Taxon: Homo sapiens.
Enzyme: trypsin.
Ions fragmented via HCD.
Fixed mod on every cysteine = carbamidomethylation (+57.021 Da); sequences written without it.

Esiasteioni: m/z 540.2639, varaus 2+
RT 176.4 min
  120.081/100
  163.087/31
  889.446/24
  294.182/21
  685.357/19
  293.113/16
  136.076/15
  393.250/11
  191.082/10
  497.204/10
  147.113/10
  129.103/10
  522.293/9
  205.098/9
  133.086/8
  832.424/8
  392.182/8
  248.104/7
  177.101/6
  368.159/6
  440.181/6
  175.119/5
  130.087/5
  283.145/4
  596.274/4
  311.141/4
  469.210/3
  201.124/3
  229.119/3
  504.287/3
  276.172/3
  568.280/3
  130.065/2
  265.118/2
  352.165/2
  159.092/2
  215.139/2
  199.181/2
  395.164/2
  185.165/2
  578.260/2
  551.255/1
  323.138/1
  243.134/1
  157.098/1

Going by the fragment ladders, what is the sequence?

The precursor at m/z 540.2639, charge 2+, has a neutral mass of 1078.513 Da.

y ladder, starting at 19.018 for water plus a proton, read from the C-terminus:
y1 147.113: +128.095 = K
y2 294.182: +147.069 = F
y3 393.250: +99.068 = V
y4 522.293: +129.043 = E
y5 685.357: +163.064 = Y
y6 832.424: +147.067 = F
y7 889.446: +57.022 = G
Last y ion to MH+: 190.07 = F with the terminal +43.01

Series: b; read from: N-terminus; start: a proton (1.007):
b1 191.082: +190.075 = F with the terminal +43.01
b2 248.104: +57.022 = G

Result: [Carbamyl]-FGFYEVFK, 1078.512 Da (calculated).

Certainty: confident, 99%
Assigned peaks: 147.11 (y1 +K), 294.18 (y2 +F), 393.25 (y3 +V), 522.29 (y4 +E), 685.36 (y5 +Y), 832.42 (y6 +F), 889.45 (y7 +G), 191.08 (b1 +[Carbamyl]-F), 248.10 (b2 +G), 129.10 (y1-H2O), 130.09 (y1-NH3), 276.17 (y2-H2O), 504.29 (y4-H2O), 163.09 (a1), 177.10 (internal GF-CO), 201.12 (internal EV-CO), 205.10 (internal GF), 229.12 (internal EV), 265.12 (internal YE-CO), 283.15 (internal FY-CO), 293.11 (internal YE), 311.14 (internal FY), 368.16 (internal GFY), 392.18 (internal YEV), 440.18 (internal FYE), 497.20 (internal GFYE), 120.08 (immonium F), 136.08 (immonium Y)